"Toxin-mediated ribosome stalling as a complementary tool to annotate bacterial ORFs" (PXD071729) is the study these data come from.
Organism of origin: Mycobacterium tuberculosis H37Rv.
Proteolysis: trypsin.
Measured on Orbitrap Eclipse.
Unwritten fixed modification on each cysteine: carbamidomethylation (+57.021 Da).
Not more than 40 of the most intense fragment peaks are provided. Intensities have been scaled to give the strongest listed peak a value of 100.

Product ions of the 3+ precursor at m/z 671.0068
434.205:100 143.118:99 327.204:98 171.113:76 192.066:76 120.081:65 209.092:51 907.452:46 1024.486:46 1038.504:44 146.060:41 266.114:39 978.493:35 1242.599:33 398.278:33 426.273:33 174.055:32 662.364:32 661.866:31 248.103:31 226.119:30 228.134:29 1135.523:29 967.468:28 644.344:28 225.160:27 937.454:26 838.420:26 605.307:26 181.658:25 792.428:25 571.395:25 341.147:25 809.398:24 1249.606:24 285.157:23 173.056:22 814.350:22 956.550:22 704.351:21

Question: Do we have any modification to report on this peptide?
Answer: Yes, it carries oxidation to kynurenine on W21.

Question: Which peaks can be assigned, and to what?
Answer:
120.081 → F immonium
143.118 → a2
171.113 → b2
209.092 → y1
226.119 → internal PAG
228.134 → internal VQ
248.103 → y2-H2O
266.114 → y2
285.157 → internal GVQ
327.204 → b4
398.278 → a5
426.273 → b5
434.205 → y4
644.344 → y6
838.420 → y8
967.468 → y9
1038.504 → y10
1242.599 → y12

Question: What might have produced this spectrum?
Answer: AVVGVQSGAGFAEGHPLPAGW[Trp->Kynurenin]
Confidence: probable, 90%